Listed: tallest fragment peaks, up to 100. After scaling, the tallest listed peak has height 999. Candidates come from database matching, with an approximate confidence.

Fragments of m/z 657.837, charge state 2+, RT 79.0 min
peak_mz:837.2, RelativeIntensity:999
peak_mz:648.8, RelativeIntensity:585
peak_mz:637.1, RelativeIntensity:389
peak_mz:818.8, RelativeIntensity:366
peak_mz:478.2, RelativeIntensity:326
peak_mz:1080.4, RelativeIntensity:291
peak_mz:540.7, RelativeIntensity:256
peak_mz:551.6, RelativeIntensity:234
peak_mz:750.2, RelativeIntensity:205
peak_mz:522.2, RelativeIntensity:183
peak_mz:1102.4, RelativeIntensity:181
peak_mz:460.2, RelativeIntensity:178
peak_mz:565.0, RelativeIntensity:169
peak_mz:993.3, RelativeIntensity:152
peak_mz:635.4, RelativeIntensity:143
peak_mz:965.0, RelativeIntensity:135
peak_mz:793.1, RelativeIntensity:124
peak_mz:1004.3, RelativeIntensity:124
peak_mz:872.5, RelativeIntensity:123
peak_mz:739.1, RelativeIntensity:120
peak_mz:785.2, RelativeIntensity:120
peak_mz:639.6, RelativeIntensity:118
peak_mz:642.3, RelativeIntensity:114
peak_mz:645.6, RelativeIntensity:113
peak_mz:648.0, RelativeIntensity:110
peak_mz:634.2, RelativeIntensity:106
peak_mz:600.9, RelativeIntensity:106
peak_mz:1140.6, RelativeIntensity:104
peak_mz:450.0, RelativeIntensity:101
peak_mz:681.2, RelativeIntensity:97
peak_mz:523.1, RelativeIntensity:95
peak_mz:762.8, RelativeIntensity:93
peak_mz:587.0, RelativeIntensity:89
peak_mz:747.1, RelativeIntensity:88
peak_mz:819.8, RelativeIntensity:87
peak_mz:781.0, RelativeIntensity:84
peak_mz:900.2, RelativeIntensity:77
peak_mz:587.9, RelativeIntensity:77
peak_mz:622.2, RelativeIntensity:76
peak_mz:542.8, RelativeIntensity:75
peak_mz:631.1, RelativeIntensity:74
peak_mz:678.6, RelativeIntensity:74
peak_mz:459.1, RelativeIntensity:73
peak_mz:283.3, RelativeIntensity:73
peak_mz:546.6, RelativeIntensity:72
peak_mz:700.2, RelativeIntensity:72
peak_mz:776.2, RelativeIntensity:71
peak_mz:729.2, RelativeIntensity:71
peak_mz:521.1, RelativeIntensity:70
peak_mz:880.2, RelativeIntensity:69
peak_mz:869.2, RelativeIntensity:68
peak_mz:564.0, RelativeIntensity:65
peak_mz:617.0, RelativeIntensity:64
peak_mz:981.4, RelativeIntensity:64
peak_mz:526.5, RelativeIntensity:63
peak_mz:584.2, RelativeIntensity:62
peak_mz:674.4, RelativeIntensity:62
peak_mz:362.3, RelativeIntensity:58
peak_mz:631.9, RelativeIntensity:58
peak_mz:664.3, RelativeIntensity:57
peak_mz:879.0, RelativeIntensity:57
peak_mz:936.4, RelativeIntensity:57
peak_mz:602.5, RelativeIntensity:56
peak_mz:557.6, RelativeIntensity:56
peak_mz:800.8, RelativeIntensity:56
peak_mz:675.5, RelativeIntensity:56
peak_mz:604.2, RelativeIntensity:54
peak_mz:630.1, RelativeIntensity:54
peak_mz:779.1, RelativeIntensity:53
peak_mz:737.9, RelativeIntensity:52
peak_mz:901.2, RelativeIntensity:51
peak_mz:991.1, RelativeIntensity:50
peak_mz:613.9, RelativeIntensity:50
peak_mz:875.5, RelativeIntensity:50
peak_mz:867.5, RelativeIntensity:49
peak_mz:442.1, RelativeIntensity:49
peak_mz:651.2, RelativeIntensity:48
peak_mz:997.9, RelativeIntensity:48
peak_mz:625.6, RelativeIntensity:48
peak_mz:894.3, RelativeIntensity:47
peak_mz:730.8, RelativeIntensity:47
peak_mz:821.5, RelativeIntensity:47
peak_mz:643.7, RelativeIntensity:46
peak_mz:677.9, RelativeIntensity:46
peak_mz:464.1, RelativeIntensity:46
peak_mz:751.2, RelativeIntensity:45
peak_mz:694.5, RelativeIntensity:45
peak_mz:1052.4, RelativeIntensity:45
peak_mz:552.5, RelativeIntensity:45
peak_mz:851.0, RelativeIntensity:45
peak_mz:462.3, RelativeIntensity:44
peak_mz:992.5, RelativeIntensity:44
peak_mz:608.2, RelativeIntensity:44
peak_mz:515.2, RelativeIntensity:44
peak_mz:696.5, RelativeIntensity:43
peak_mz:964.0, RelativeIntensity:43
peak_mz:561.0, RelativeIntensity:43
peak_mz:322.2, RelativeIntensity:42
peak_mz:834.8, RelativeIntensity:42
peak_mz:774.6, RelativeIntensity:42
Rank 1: AYSGVSLDSFIR, 99%
Modifications: none
Elemental formula: C59H91N15O19
Backbone bonds with an ion: 8 of 11
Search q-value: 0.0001
Precursor neutral mass: 1313.659 Da
Order not shown by the fragments: A1-Y2, F10-R12
Explained peaks: 522.2 -> y4; 637.1 -> y5 +D; 750.2 -> y6 +L; 837.2 -> y7 +S; 936.4 -> y8 +V; 993.3 -> y9 +G; 1080.4 -> y10 +S; 540.7 -> y10^2; 478.2 -> b5; 565.0 -> b6 +S; 793.1 -> b8 +LD; 880.2 -> b9 +S; 450.0 -> a5; 648.8 -> prec-H2O^2; 751.2 -> y6 M+1

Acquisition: Digestion protease: trypsin. Spectra were acquired by CID fragmentation; the instrument was Orbitrap Fusion Lumos. The fragment scans are low resolution (about ±0.5 m/z).